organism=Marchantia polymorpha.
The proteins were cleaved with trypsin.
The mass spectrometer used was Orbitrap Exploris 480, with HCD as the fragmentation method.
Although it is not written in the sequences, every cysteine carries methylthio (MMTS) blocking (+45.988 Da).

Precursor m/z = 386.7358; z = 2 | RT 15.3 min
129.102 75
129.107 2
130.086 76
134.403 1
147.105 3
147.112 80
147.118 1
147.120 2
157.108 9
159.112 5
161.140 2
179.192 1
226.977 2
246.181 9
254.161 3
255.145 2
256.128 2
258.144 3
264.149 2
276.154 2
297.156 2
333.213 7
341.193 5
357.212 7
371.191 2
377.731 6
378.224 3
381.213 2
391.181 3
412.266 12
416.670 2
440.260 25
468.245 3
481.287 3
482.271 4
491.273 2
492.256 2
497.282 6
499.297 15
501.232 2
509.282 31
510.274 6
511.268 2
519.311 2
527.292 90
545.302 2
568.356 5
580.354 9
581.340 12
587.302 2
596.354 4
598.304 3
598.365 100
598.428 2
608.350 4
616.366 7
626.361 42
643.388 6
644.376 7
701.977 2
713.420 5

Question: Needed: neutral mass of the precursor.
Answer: Result 771.457 Da; calc: (m/z − 1.00728) × 2.

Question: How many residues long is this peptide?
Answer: Residue count: 7.

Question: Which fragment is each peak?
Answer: 147.112 y_1; 246.181 y_2; 333.213 y_3; 519.311 y_5; 616.366 y_6; 254.161 b_2; 341.193 b_3; 440.260 b_4; 527.292 b_5; 264.149 b_5^2; 626.361 b_6; 129.102 y_1-H2O; 130.086 y_1-NH3; 509.282 b_5-H2O; 255.145 b_5-H2O^2; 608.350 b_6-H2O; 412.266 a_4; 499.297 a_5; 598.365 a_6; 377.731 p-H2O^2; 378.224 p-NH3^2; 371.191 int. PSVS

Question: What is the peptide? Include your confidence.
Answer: RPSVSVK 99%

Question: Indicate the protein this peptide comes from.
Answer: Protein kinase domain-containing protein (AXG93_3271s1050, A0A176VPD0), residues 38 to 44; it is shared, with other genes numbering 1.

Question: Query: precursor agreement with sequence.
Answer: The calculated m/z comes out at 386.7374, for an error of -4.2 ppm.

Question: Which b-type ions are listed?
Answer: b2, b3, b4, b5 and b6.